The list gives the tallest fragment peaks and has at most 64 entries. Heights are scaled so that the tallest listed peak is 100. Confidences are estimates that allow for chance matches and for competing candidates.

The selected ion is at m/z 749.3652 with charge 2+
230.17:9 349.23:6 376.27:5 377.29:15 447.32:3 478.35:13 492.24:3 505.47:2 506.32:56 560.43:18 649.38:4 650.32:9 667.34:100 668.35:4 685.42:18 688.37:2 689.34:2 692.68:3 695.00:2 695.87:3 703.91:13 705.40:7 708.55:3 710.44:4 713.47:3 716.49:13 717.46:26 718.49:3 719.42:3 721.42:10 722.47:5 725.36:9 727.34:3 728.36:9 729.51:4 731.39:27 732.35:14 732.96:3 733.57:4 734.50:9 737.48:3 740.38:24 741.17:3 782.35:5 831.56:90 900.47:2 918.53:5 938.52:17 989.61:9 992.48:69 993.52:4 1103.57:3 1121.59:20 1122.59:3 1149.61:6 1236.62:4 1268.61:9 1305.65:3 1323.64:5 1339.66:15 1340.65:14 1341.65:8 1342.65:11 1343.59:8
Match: (tmt)-FEPLDSAC(cam)SSR
Conf.: near certain
Theoretical neutral mass: 1496.7132 Da | Explained intensity: 59% | Bond coverage: 9 of 10 | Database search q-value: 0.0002 | Source protein: BLOC-2 complex member HPS5 (HPS5, Q9UPZ3) | Species: Homo sapiens | Precursor neutral mass: 1496.716 Da
Interpreted peaks:
- y6, 667.34
- b5, 831.56
- y9, 992.48
- b2, 506.32
- precursor-18^2+, 740.38
- y10, 1121.59
- b1, 377.29
- b4, 716.49
- a2, 478.35
- y6-17, 650.32
- b7, 989.61
- b8, 1149.61
- y7, 782.35
- b6, 918.53
- b10, 1323.64
- y6-18, 649.38
- y9 iso1, 993.52
- b9, 1236.62
- y6 iso1, 668.35
- y10 iso1, 1122.59
- y10-18, 1103.57
- b10-18, 1305.65
- y4-17, 492.24
- b6-18, 900.47

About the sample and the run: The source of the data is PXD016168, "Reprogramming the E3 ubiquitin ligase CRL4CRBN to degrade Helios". Organism(s): Homo sapiens. Experimental condition: run type: fraction series; strain: Jurkat; material: cells; health: T-cell acute lymphoblastic leukemia cell line; time: 4 hours; tmt channels: vehicle (DMSO) x3, ALV1 1 µM, ALV2 1 µM; fraction: 9. Digestion of the proteins employed trypsin. Data were collected with CID fragmentation on Orbitrap Fusion Lumos. Fragment masses are of low resolution, good to about 0.5 m/z.